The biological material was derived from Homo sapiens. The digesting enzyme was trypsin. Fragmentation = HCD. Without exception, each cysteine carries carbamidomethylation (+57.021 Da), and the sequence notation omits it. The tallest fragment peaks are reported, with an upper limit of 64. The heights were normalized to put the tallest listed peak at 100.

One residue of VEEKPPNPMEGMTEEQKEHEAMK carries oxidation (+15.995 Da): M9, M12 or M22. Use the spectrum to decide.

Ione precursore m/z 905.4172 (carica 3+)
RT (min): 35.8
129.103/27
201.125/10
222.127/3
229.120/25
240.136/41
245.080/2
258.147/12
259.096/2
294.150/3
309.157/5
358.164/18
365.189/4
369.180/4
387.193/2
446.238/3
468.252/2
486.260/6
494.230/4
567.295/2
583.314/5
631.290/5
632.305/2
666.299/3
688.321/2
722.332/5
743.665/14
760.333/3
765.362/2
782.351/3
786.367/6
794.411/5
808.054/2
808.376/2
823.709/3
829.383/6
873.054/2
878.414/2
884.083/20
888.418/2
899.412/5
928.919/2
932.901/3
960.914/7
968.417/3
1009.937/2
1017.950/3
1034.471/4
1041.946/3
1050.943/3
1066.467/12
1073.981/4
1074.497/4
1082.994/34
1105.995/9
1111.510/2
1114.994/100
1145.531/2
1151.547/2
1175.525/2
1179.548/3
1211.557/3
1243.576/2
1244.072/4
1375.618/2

The modification is on M22: VEEKPPNPMEGMTEEQKEHEAM[Oxidation]K. M22, not M12, is consistent with y3 at 365.189, y4 at 494.230 and y5 at 631.290. The observation of y3 at 365.189, y4 at 494.230 and y5 at 631.290 is consistent with M22 and inconsistent with M9.

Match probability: 0.99
Peak assignments: 129.103 is y1-H2O; 201.125 is a2; 229.120 is b2; 240.136 is int. EK-H2O; 258.147 is int. EK; 259.096 is int. EE; 294.150 is y2; 309.157 is int. PPN; 358.164 is b3; 365.189 is y3; 369.180 is int. EEK-H2O; 387.193 is int. EEK; 446.238 is b8++; 468.252 is b4-H2O; 486.260 is b4; 494.230 is y4; 567.295 is y5-CH4SO; 583.314 is b5; 631.290 is y5; 666.299 is int. PPNPME; 688.321 is y11++; 760.333 is y6; 782.351 is y13++; 786.367 is y20+++; 794.411 is b7; 829.383 is y21+++; 884.083 is parent-CH4SO+++; 888.418 is y7; 899.412 is parent-H2O+++; 928.919 is y16-CH4SO++; 960.914 is y16++; 1017.950 is y17++; 1034.471 is y18-CH4SO++; 1066.467 is y18++; 1082.994 is y19-CH4SO++; 1105.995 is y19-H2O++; 1114.994 is y19++; 1145.531 is y9; 1151.547 is b10; 1175.525 is b20++; 1211.557 is y21-CH4SO++; 1243.576 is y21++; 1244.072 is y21++ isotope; 1375.618 is y11